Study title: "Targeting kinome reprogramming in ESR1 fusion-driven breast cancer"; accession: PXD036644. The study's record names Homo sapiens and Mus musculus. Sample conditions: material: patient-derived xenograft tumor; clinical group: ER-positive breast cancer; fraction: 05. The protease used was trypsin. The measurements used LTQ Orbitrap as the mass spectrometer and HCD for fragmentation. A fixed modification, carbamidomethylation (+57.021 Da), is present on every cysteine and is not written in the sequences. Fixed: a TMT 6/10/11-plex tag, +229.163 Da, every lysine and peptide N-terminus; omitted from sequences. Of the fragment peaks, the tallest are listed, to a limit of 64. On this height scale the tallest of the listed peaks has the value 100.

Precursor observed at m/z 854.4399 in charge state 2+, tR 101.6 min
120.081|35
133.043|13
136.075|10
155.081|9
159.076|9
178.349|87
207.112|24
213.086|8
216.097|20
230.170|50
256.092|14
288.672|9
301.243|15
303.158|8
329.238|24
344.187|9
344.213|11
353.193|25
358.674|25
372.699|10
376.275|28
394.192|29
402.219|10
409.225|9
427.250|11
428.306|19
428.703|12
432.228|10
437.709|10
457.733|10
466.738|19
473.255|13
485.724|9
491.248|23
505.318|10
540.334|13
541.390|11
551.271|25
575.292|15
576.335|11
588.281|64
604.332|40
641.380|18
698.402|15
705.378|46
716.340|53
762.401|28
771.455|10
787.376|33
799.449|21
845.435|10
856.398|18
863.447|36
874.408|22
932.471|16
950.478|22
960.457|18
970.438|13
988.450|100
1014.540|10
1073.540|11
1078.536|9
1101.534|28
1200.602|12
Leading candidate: GDADQASNILASFGL [firm, 99%]
Mods: only the fixed ones; Mass error: -1.5 ppm; Bonds covered: 8 of 14; From protein: Matrin-3 (MATR3, P43243); Position in protein: 103-117; Taxon: Homo sapiens; Measured neutral mass: 1706.865 Da; Termini: one end was not made by the enzyme; Order not shown by the fragments: G1-D2, L10-L15
Fragment ions: {"120.081": "imm F", "230.170": "tag ion", "402.219": "b2", "473.255": "b3", "588.281": "b4", "716.340": "b5", "787.376": "b6", "845.435": "precursor-H2O++", "856.398": "b7-H2O", "874.408": "b7", "960.457": "a8", "970.438": "b8-H2O", "988.450": "b8", "1073.540": "a9", "1101.534": "b9"}